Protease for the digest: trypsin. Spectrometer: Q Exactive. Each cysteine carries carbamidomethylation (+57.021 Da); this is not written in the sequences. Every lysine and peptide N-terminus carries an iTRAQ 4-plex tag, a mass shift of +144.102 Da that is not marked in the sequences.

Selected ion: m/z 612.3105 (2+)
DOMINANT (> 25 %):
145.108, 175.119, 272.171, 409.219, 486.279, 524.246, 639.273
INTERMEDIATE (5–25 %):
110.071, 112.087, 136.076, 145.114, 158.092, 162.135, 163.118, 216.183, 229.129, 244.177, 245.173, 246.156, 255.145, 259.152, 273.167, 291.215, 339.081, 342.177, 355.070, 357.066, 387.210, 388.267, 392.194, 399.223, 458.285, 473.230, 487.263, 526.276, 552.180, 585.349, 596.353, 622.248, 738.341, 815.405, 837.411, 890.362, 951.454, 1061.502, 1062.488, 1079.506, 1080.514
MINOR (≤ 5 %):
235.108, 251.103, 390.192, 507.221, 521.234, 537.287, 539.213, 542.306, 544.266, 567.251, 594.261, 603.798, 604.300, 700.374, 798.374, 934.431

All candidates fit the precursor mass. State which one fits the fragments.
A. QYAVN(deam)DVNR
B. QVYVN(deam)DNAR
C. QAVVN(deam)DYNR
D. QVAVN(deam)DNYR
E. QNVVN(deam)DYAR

E fits best. Number of matched b and y ions: 3 for A, 4 for B, 4 for C, 4 for D and 14 for E.

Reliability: 99%
Annotated peaks: 112.087 imm R-NH3; 136.076 imm Y; 145.108 tag ion; 158.092 y1-NH3; 175.119 y1; 229.129 y2-NH3; 235.108 YA internal; 245.173 a1; 246.156 y2; 273.167 b1; 387.210 b2; 392.194 y3-NH3; 409.219 y3; 458.285 a3; 486.279 b3; 507.221 y4-NH3; 524.246 y4; 585.349 b4; 603.798 precursor-NH3^2+; 604.300 precursor-NH3^2+ isotope; 622.248 y5-NH3; 639.273 y5; 700.374 b5; 738.341 y6; 798.374 b6-NH3; 815.405 b6; 837.411 y7; 934.431 y8-NH3; 951.454 y8